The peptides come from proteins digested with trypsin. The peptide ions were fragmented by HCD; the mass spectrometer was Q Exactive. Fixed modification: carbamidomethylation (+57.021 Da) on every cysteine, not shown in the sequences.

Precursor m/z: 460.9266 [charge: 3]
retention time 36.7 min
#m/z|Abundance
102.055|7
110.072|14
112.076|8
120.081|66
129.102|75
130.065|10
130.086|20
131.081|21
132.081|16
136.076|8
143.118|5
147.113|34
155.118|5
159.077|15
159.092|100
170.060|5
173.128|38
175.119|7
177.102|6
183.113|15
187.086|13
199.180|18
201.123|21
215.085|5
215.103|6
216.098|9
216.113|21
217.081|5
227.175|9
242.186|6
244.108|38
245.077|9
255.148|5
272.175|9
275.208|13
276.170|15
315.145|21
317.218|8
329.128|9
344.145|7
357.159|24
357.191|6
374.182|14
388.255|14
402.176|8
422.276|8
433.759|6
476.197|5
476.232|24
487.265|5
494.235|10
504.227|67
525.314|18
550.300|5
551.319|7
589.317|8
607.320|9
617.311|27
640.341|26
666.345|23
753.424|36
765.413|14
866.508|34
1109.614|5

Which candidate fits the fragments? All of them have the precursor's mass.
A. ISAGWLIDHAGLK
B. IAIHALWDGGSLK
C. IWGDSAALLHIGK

A, namely ISAGWLIDHAGLK.

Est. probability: 99%
Matched peaks: y1 147.113; y3 317.218; y4 388.255; y5 525.314; y6 640.341; y7 753.424; y8 866.508; y8(2+) 433.759; y10 1109.614; b2 201.123; y1-H2O 129.102; y1-NH3 130.086; y2-H2O 242.186; b2-H2O 183.113; a2 173.128; int(SAG) 216.098; int(AGW) 315.145; int(GWL) 357.191; int(SAGW) 402.176; immonium H 110.072; immonium W 159.092